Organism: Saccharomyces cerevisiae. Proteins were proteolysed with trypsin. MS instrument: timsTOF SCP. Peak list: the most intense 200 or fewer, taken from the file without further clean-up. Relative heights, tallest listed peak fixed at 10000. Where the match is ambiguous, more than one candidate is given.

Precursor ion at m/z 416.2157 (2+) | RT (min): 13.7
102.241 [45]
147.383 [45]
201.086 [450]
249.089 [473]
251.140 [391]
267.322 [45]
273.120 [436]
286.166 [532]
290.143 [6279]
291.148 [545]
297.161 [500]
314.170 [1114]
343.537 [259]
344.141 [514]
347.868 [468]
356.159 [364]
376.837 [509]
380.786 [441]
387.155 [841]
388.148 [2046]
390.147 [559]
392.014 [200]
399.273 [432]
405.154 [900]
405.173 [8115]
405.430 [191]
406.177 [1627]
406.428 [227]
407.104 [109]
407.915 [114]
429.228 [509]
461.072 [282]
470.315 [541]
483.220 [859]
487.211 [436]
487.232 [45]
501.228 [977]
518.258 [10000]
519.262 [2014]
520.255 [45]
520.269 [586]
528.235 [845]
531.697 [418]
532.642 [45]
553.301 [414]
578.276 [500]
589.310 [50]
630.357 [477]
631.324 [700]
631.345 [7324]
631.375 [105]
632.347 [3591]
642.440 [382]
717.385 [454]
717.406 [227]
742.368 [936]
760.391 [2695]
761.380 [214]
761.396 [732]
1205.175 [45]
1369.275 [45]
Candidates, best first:
1. AELLN(deam)DR, probability 99%
PTMs: deamidation on N5
Chemical formula: C34H58N10O14
Calculated monoisotopic mass: 830.4134 Da
Precursor error: +4.1 ppm
Explained intensity: 77%
Protein match: DNA-directed RNA polymerase II subunit RPB11 (RPB11, P38902)
Measured neutral mass: 830.417 Da
Stretches of unproven order: D6-R7
Fragment annotation:
518.258,y4
405.173,y3
631.345,y5
290.143,y2
632.347,y5 M+1
760.391,y6
388.148,y3-NH3
519.262,y4 M+1
406.177,y3 M+1
314.170,b3
501.228,y4-NH3
742.368,y6-H2O
387.155,y3-H2O
761.396,y6 M+1
520.269,y4 M+2
291.148,y2 M+1
201.086,b2
273.120,y2-NH3